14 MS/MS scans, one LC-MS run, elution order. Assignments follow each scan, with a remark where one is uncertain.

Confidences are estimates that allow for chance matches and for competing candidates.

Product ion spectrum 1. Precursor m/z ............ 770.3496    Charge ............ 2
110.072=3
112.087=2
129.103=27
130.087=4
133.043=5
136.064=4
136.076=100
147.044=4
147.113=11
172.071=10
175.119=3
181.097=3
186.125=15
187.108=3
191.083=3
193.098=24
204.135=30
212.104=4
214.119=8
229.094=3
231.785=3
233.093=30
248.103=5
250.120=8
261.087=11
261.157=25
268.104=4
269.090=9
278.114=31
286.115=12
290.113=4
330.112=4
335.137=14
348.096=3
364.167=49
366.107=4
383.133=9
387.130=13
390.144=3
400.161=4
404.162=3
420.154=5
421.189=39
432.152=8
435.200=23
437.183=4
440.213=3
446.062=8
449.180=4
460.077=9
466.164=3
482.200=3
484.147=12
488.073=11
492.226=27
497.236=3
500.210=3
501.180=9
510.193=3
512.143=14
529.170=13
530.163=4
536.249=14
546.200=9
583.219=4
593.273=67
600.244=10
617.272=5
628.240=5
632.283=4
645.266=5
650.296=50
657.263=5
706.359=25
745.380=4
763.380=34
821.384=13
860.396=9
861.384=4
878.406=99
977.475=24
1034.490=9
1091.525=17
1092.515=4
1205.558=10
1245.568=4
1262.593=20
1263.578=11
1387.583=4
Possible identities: {"YNGNNVD[Carbamidomethyl]LGTAC[Carbamidomethyl]GK": "35%", "YNGNNVDLGTAC[Carbamidomethyl]GK[Carbamidomethyl]": "20%"}
Same sequence; the site is what is uncertain.
Measured neutral mass: 1538.685 Da
Fragment ions, taking the likeliest candidate: 136.076 imm(Y), 878.406 y8, 593.273 y6, 364.167 y3, 278.114 b2, 204.135 y2, 129.103 y1-18, 706.359 y7, 977.475 y9, 435.200 y4, 1262.593 y12, 1091.525 y10, 186.125 y2-18, 536.249 y5, 335.137 b3, 286.115 int. NGN, 261.087 b2-17, 147.113 y1, 172.071 int. NG, 1205.558 y11, 546.200 b5-17, 860.396 y8-18, 250.120 a2, 432.152 b4-17, 214.119 int. NV, 133.043 imm(C(cam)), 645.266 b6-17, 400.161 int. NGNN, 1245.568 y12-17, 449.180 b4, 130.087 y1-17, 861.384 y8-17, 390.144 int. GTAC[Carbamidomethyl], 187.108 y2-17, 500.210 int. NNVD[Carbamidomethyl], 229.094 int. NN

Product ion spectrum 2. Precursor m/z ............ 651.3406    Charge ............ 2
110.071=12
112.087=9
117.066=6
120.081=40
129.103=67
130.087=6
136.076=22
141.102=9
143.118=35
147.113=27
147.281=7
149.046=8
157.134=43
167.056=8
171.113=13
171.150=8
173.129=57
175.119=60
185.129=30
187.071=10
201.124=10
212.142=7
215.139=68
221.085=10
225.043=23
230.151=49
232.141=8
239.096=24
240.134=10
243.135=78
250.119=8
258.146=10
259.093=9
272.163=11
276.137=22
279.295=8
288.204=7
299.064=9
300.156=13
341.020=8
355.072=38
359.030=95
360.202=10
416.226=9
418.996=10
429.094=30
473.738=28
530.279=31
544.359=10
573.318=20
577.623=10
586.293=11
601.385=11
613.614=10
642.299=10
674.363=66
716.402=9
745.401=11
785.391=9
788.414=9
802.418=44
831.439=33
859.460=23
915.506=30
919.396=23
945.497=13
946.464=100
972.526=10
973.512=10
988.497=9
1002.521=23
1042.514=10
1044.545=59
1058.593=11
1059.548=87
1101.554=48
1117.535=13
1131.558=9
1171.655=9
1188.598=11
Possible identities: {"LEIDDD[Carbamidomethyl]QKLR": "50%", "LEIDDDQK[Carbamidomethyl]LR": "15%", "LEIDD[Carbamidomethyl]DQKLR": "5%"}
Same sequence; the site is what is uncertain.
Measured neutral mass: 1300.667 Da
Fragment ions, taking the likeliest candidate: 946.464 y7, 1059.548 y8, 243.135 b2, 215.139 a2, 175.119 y1, 831.439 y6, 530.279 y8(2+), 473.738 y7(2+), 586.293 y9-17(2+), 1188.598 y9, 544.359 y4, 1042.514 y8-17, 416.226 y6(2+), 716.402 y5, 112.087 imm(R-17), 288.204 y2

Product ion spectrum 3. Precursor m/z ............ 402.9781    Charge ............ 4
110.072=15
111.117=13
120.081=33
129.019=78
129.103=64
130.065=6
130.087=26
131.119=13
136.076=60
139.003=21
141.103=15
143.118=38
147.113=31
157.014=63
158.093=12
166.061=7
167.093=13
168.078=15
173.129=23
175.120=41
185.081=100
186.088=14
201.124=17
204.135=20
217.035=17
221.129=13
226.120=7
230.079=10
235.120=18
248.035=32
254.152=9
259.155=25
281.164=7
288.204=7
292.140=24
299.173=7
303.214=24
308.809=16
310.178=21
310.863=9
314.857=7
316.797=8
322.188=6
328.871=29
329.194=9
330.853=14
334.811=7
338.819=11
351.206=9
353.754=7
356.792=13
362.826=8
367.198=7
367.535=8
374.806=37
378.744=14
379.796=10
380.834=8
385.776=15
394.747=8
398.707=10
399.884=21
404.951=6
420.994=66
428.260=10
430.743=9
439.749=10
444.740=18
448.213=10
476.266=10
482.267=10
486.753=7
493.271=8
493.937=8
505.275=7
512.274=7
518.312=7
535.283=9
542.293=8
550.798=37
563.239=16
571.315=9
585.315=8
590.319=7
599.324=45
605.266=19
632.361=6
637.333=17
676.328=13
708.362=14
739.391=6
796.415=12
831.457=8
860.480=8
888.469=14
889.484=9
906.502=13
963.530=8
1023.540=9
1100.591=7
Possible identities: {"IQGIPHLRPTE[Carbamidomethyl]YK": "40%", "IQGIPH[Carbamidomethyl]LRPTEYK": "30%"}
Same sequence; the site is what is uncertain.
Measured neutral mass: 1607.883 Da
Fragment ions, taking the likeliest candidate: 129.103 y1-18, 136.076 imm(Y), 599.324 y9(2+), 550.798 y8(2+), 147.113 y1, 130.087 y1-17, 399.884 y9(3+), 310.178 y2, 110.072 imm(H), 676.328 y5-18, 482.267 y7(2+), 963.530 y7, 367.535 y8(3+), 590.319 y9-18(2+), 1100.591 y8, 281.164 b3-18, 299.173 b3

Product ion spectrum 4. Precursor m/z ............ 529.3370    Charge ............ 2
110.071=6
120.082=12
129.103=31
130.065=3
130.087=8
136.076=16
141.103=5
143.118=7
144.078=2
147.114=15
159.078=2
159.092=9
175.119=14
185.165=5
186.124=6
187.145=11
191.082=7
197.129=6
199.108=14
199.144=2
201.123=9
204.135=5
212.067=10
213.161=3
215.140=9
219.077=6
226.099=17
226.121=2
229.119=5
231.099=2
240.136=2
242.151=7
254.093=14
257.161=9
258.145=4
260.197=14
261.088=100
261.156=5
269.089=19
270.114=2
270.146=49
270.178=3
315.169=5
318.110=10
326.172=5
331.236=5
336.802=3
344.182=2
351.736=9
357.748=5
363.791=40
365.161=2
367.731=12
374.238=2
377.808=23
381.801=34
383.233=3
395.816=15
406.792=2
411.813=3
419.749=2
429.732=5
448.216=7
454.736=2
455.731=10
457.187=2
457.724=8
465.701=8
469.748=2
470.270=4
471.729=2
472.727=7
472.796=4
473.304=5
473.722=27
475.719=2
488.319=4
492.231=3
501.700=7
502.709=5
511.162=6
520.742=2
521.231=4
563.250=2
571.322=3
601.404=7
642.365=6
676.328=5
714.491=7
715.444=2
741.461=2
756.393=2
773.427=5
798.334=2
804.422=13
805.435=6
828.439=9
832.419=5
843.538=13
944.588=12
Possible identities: {"ITELLK[Carbamidomethyl]VGK": "40%"}
Measured neutral mass: 1056.659 Da
Fragment ions: 129.103 y1-18, 147.114 y1, 843.538 y7, 944.588 y8, 187.145 a2, 215.140 b2, 130.087 y1-17, 714.491 y6, 601.404 y5, 186.124 y2-18, 197.129 b2-18, 204.135 y2, 357.748 y6(2+), 326.172 b3-18, 488.319 y4, 472.796 y8(2+), 344.182 b3

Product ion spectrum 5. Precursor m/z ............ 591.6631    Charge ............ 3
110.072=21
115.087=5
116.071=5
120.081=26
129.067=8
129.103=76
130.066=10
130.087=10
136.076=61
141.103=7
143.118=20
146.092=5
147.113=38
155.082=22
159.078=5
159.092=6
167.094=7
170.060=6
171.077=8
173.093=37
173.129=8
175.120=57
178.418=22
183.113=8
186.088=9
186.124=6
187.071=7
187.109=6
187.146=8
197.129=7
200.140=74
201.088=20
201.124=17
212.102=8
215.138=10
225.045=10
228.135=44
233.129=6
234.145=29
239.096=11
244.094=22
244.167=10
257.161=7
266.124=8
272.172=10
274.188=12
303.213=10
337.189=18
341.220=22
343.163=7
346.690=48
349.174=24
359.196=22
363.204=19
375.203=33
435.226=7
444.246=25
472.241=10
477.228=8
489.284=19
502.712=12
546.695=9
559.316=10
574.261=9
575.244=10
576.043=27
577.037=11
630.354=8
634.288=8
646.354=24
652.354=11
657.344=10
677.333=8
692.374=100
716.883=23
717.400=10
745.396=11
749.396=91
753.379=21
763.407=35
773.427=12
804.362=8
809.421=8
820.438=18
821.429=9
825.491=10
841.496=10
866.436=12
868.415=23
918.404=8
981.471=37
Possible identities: {"NLIKEVAGQAPYE[Carbamidomethyl]KR": "65%", "NLIKEVAGQAPYEK[Carbamidomethyl]R": "10%"}
Same sequence; the site is what is uncertain.
Measured neutral mass: 1771.967 Da
Fragment ions, taking the likeliest candidate: 749.396 y5, 200.140 a2, 136.076 imm(Y), 175.120 y1, 228.135 b2, 375.203 y5(2+), 716.883 y12(2+), 341.220 b3, 489.284 y3, 820.438 y6, 773.427 y13(2+), 652.354 y4, 303.213 y2, 825.491 b8

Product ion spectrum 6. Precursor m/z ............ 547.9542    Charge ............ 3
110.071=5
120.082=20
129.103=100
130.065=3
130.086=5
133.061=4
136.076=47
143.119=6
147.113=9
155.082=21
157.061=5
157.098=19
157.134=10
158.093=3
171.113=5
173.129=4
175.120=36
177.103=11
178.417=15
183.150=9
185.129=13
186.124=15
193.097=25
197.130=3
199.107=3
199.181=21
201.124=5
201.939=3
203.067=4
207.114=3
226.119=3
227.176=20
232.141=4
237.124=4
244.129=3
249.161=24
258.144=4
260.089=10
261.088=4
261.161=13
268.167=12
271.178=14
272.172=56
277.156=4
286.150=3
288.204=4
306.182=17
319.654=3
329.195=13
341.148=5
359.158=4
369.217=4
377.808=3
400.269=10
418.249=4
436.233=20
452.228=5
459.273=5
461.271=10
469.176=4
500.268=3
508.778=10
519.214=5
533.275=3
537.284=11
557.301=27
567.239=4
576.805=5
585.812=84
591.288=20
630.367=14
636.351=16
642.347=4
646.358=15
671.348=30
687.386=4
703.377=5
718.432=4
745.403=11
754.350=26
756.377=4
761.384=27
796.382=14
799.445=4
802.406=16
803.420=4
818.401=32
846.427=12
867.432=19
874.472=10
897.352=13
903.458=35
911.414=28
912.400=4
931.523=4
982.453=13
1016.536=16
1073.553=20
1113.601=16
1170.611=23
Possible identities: {"GVSDLPGLTD[Carbamidomethyl]TEKPR": "60%", "GVSDLPGLTDTE[Carbamidomethyl]KPR": "10%"}
Same sequence; the site is what is uncertain.
Measured neutral mass: 1640.841 Da
Fragment ions, taking the likeliest candidate: 129.103 a2, 585.812 y10(2+), 272.172 y2, 175.120 y1, 903.458 y7, 1170.611 y10, 1073.553 y9, 157.098 b2, 802.406 y6, 1016.536 y8, 630.367 y5, 268.167 int. LPG, 537.284 y9(2+), 508.778 y8(2+), 400.269 y3, 341.148 b4-18, 576.805 y10-18(2+), 452.228 y7(2+), 369.217 int. PGLT, 359.158 b4, 642.347 y11(2+), 158.093 y1-17, 226.119 b3-18, 244.129 b3, 500.268 y8-17(2+)

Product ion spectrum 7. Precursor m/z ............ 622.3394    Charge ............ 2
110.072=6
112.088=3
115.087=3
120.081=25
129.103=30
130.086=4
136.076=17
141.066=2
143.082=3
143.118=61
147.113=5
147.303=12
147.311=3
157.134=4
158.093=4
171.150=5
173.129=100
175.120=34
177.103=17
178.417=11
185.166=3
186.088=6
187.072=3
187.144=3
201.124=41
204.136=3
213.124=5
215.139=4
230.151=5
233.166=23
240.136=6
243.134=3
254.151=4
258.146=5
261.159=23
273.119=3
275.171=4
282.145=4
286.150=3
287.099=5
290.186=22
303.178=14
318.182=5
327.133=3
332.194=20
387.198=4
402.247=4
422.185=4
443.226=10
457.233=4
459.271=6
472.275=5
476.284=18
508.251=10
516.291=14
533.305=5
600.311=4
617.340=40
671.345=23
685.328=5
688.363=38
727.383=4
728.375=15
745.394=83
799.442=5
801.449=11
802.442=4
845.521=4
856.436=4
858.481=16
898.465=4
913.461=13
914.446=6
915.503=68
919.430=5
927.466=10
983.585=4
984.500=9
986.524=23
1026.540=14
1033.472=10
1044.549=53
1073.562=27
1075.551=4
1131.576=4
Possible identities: no peptide assigned
Measured neutral mass: 1242.664 Da

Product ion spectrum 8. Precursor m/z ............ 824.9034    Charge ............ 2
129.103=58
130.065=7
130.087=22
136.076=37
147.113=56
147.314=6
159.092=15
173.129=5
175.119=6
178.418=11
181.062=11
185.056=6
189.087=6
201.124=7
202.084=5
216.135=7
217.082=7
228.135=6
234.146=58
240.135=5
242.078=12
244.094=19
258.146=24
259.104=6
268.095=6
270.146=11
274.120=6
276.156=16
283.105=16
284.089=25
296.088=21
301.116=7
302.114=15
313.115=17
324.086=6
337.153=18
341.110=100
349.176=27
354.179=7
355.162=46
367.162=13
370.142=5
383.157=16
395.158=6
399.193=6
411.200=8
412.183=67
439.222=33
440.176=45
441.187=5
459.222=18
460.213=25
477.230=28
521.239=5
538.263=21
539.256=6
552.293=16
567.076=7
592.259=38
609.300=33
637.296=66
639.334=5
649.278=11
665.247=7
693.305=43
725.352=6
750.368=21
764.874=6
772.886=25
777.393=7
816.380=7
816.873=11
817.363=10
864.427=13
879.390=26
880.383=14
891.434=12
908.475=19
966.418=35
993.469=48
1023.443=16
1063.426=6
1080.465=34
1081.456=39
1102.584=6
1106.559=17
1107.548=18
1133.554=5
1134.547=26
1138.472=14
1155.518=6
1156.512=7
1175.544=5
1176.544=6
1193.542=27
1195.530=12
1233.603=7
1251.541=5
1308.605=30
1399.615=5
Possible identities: unassigned
Measured neutral mass: 1647.792 Da

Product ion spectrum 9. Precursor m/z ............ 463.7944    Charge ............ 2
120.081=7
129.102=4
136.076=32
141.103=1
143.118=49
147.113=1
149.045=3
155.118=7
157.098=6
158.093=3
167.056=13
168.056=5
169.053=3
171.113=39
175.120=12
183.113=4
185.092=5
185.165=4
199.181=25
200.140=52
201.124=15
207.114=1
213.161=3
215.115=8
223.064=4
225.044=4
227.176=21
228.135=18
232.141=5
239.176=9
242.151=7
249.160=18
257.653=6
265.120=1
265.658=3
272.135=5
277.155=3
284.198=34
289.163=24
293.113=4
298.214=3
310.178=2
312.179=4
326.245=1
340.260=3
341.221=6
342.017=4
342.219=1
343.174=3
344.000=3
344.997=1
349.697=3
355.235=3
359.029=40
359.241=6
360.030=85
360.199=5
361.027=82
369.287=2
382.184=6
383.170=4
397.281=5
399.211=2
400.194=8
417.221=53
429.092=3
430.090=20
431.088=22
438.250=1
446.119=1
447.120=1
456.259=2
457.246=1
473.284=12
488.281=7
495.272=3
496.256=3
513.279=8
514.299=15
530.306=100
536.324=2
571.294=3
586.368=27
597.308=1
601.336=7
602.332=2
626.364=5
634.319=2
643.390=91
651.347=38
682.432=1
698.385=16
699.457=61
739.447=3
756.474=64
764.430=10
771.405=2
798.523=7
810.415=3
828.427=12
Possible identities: {"AGIIVLAGGR": "40%"}
Measured neutral mass: 925.574 Da
Fragment ions: 289.163 y3, 473.284 y5, 175.120 y1, 215.115 y2-17, 798.523 y8, 242.151 b3, 272.135 y3-17, 232.141 y2, 360.199 y4, 158.093 y1-17, 355.235 b4, 343.174 y4-17, 456.259 y5-17

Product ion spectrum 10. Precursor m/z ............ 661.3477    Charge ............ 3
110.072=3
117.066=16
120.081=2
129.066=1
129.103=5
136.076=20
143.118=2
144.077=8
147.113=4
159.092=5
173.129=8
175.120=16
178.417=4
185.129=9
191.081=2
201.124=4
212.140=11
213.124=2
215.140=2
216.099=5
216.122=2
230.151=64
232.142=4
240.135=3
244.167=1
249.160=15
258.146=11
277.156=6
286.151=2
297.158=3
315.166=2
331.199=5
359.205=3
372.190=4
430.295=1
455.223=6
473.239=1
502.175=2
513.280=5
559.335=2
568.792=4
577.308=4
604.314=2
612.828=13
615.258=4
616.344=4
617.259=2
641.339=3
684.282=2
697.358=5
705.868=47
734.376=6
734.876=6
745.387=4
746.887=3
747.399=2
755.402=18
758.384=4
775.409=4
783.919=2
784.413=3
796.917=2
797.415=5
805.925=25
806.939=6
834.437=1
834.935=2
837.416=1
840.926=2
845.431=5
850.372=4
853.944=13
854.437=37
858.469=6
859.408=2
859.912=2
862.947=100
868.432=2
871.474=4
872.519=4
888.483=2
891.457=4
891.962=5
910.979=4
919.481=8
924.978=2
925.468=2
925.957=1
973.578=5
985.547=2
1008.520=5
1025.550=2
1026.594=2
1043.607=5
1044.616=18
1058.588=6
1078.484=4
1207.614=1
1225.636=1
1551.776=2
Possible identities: {"[Carbamidomethyl]-SLNTVWAQHLSEEVRR": "85%"}
Error: +4.2 ppm; Measured neutral mass: 1981.021 Da; Stretches of unproven order: S11-E12, V14-R15
Fragment ions: 862.947 y14(2+), 230.151 a2, 705.868 y11(2+), 854.437 y14-17(2+), 805.925 y13(2+), 755.402 y12(2+), 175.120 y1, 117.066 a1, 853.944 y14-18(2+), 612.828 y10(2+), 258.146 b2, 173.129 int. TV-28, 919.481 y15(2+), 455.223 b4-18, 216.099 int. NT, 797.415 y13-17(2+), 697.358 y11-17(2+), 159.092 imm(W), 1008.520 y8-17, 513.280 y8(2+), 201.124 int. TV, 568.792 y9-17(2+), 910.979 y15-17(2+), 871.474 y7-17, 758.384 b6, 577.308 y9(2+), 372.190 b3, 775.409 y6, 746.887 y12-17(2+), 240.135 b2-18, 297.158 int. NTV-18, 110.072 imm(H), 888.483 y7, 796.917 y13-18(2+), 559.335 y4, 315.166 int. NTV, 1025.550 y8, 604.314 b10(2+), 1207.614 b10, 430.295 y3, 473.239 b4

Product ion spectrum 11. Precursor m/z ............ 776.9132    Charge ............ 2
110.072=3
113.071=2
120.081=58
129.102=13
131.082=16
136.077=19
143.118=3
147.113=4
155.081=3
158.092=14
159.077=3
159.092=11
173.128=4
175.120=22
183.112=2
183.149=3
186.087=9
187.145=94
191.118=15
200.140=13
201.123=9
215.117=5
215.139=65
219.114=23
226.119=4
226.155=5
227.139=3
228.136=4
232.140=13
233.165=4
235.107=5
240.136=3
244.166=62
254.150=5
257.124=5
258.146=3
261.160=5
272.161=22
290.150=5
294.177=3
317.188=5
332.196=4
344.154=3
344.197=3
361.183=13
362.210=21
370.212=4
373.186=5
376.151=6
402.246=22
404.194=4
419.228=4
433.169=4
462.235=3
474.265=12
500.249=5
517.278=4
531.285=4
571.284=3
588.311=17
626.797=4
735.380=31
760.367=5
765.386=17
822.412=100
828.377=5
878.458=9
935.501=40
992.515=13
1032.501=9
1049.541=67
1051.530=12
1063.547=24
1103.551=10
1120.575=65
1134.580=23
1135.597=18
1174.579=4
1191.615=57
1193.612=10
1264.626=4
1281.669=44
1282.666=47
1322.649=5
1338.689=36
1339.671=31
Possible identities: {"TLFAANLSFNIE[Carbamidomethyl]R": "75%"}
Measured neutral mass: 1551.812 Da
Fragment ions: 822.412 y6, 187.145 a2, 1049.541 y8, 215.139 b2, 1120.575 y9, 120.081 imm(F), 1191.615 y10, 935.501 y7, 1338.689 y11, 735.380 y5, 219.114 int. FA, 175.120 y1, 362.210 b3, 588.311 y4, 191.118 int. FA-28, 158.092 y1-17, 361.183 y2, 200.140 int. NL-28, 474.265 y3, 1103.551 y9-17, 186.087 int. AN, 201.123 int. LS, 290.150 int. FAA, 235.107 int. SF, 257.124 int. AAN, 261.160 int. LF, 1174.579 y10-17, 332.196 int. LFA, 404.194 int. FAAN, 233.165 int. LF-28, 173.128 int. LS-28, 228.136 int. NL, 370.212 int. AANL, 344.154 y2-17, 571.284 y4-17, 344.197 b3-18, 462.235 int. NLSF, 183.112 int. LS-18

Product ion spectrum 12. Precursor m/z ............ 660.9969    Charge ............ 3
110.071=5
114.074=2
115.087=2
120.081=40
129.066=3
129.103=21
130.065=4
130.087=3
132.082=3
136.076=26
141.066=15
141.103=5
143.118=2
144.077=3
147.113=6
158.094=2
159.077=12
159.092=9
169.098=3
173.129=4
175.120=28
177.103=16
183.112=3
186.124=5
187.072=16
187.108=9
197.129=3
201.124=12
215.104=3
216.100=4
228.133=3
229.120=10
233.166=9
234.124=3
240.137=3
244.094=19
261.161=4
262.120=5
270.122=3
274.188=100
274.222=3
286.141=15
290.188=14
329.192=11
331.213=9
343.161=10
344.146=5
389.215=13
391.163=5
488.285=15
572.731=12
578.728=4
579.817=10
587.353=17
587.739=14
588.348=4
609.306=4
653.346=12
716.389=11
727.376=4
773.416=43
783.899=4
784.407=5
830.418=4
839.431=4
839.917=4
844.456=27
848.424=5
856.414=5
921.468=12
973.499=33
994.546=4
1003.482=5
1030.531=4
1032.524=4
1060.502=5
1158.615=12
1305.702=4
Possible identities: {"ADVENFFK[Carbamidomethyl]EAGEVVDVR": "65%", "ADVENFFKE[Carbamidomethyl]AGEVVDVR": "10%"}
Same sequence; the site is what is uncertain.
Measured neutral mass: 1979.969 Da
Fragment ions, taking the likeliest candidate: 274.188 y2, 773.416 y7, 120.081 imm(F), 973.499 y9, 175.120 y1, 844.456 y8, 244.094 int. EN, 587.353 y5, 187.072 b2, 286.141 b3, 488.285 y4, 389.215 y3, 653.346 y11(2+), 159.077 a2, 1158.615 y10, 201.124 int. VE-28, 343.161 int. VEN, 579.817 y10(2+), 229.120 int. VE, 187.108 int. DV-28, 391.163 int. ENF, 784.407 y13(2+) isotope, 262.120 int. NF, 848.424 y14(2+), 344.146 int. DVE, 839.917 y14-17(2+), 216.100 int. EN-28, 783.899 y13(2+), 609.306 int. FFK[Carbamidomethyl]E, 215.104 int. DV, 234.124 int. NF-28, 129.066 int. AG, 158.094 y1-17

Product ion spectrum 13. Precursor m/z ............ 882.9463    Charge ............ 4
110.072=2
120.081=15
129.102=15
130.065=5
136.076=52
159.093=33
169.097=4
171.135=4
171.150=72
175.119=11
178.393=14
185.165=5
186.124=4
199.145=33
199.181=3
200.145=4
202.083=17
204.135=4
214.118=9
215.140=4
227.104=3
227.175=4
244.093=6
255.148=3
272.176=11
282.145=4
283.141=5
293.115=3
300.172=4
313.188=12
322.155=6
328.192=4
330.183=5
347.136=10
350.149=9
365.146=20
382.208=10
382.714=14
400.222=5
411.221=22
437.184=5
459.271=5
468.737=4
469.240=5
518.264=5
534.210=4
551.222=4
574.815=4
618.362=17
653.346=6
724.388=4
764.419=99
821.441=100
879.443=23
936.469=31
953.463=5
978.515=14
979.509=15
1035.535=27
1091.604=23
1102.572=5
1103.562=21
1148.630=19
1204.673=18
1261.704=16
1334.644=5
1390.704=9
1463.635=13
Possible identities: {"VVNSYWLNEDSTYKYYEIILVDPAH[Carbamidomethyl]NAVR": "40%"}
Measured neutral mass: 3527.756 Da
Fragment ions: 821.441 y7, 171.150 a2, 136.076 imm(Y), 199.145 b2, 159.093 imm(W), 936.469 y8, 1035.535 y9, 411.221 y7(2+), 365.146 int. NSY, 1148.630 y10, 202.083 int. NS, 1261.704 y11, 313.188 b3, 272.176 int. WL-28, 175.119 y1, 347.136 int. NSY-18, 382.208 b4-18, 350.149 int. YW, 214.118 int. VN, 1390.704 y23(2+), 653.346 y5, 244.093 int. NE, 322.155 int. YW-28, 459.271 y4, 1102.572 y18-18(2+), 437.184 int. SYW, 400.222 b4, 169.097 int. PA, 300.172 int. WL, 227.175 int. II, 574.815 y10(2+), 186.124 int. VN-28, 724.388 y6, 468.737 y8(2+), 293.115 int. YE, 199.181 int. II-28, 110.072 imm(H)

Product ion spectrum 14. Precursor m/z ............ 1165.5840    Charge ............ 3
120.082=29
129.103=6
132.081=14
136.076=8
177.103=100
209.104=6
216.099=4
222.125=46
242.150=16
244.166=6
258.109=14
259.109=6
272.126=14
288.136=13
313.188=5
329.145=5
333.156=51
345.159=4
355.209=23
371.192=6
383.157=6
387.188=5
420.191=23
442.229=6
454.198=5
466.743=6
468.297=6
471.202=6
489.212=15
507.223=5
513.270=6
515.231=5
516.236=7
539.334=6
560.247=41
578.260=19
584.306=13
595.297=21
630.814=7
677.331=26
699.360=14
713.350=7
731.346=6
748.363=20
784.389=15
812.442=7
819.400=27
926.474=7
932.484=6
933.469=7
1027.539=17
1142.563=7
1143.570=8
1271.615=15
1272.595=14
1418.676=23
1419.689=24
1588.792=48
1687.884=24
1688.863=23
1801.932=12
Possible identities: {"[Carbamidomethyl]-FQSSAVAALQEAAEAYLVGLFEDTNLC[Carbamidomethyl]AIHAK": "75%"}
Measured neutral mass: 3493.730 Da
Fragment ions: 177.103 a1, 333.156 b2, 1588.792 y14, 560.247 b5-18, 120.082 imm(F), 819.400 b8, 677.331 b6, 1419.689 y12 isotope, 355.209 y3, 420.191 b3, 1418.676 y12, 748.363 b7, 578.260 b5, 1027.539 y9, 242.150 int. LQ, 1271.615 y11, 489.212 b4-18, 258.109 int. QE, 272.126 int. EAA, 699.360 y6, 136.076 imm(Y), 1143.570 y10 isotope, 812.442 y7, 1142.563 y10, 926.474 y8, 371.192 int. LQE, 539.334 y5, 932.484 b9, 468.297 y4, 129.103 y1-18, 442.229 int. ALQE, 731.346 b7-17, 209.104 int. HA, 507.223 b4, 329.145 int. QEA, 313.188 int. ALQ, 345.159 int. LC[Carbamidomethyl]A, 216.099 int. QS

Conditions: The biological source of the sample is Arabidopsis thaliana. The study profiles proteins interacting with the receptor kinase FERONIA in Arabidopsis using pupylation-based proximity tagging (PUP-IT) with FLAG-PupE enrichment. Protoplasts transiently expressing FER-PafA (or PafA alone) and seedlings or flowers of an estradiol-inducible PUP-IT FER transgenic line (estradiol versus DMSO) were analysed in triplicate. Sample details: strain: Col-0; extract: anti-FLAG immunoprecipitation of pupylated proteins. Proteolysis was carried out with trypsin. Instrument: Orbitrap Fusion Lumos (fragmentation by HCD).